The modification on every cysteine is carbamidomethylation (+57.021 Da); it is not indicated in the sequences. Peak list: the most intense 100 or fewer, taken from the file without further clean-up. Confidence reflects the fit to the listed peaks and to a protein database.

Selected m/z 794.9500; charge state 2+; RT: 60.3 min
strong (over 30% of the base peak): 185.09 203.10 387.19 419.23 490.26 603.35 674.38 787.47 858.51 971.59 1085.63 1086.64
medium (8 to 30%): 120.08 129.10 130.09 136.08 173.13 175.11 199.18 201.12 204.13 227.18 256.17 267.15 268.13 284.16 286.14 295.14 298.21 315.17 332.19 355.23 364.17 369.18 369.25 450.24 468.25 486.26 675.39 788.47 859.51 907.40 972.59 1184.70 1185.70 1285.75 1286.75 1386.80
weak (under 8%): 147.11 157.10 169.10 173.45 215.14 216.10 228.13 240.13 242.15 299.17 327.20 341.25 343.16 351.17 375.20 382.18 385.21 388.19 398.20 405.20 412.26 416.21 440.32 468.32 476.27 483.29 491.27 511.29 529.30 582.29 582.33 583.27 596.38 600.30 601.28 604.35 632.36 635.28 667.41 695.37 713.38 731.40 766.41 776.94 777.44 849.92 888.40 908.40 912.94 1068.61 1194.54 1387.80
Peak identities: 147.11 [y1]; 204.13 [y2]; 332.19 [y3]; 419.23 [y4]; 490.26 [y5]; 603.35 [y6]; 674.38 [y7]; 787.47 [y8]; 858.51 [y9]; 971.59 [y10]; 1085.63 [y11]; 1184.70 [y12]; 1285.75 [y13]; 1386.80 [y14]; 203.10 [b2]; 405.20 [b4]; 731.40 [b7]; 129.10 [y1-H2O]; 130.09 [y1-NH3]; 315.17 [y3-NH3]; 1068.61 [y11-NH3]; 185.09 [b2-H2O]; 286.14 [b3-H2O]; 387.19 [b4-H2O]; 486.26 [b5-H2O]; 600.30 [b6-H2O]; 601.28 [b6-NH3]; 713.38 [b7-H2O]; 175.11 [a2]; 173.13 [int. TV-CO]; 201.12 [int. TV]; 216.10 [int. SQ]; 228.13 [int. NL]; 256.17 [int. AIA]; 298.21 [int. LAI]; 299.17 [int. NLA]; 327.20 [int. VNL]; 369.25 [int. LAIA]; 412.26 [int. NLAI]; 416.21 [int. TTVN]; 388.19 [b4-H2O isotope]; 491.27 [y5 isotope]; 604.35 [y6 isotope]; 675.39 [y7 isotope]; 788.47 [y8 isotope]; 859.51 [y9 isotope]; 972.59 [y10 isotope]; 1086.64 [y11 isotope]; 1185.70 [y12 isotope]; 1286.75 [y13 isotope]; 1387.80 [y14 isotope]
Peptide: TTTTVNLAIALASQGK
Confidence: 0.99
PTMs: none
Cleavages seen: 14 of 15
Residues whose order the peaks leave open: none

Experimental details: Species listed for the study: Sulfurospirillum multivorans and Sulfurospirillum cavolei NBRC 109482. The sample: material: cells; extract: crude extract, short SDS gel cleanup. Cleavage enzyme: trypsin. Peptides were fragmented with HCD and the spectra were recorded on Orbitrap Fusion.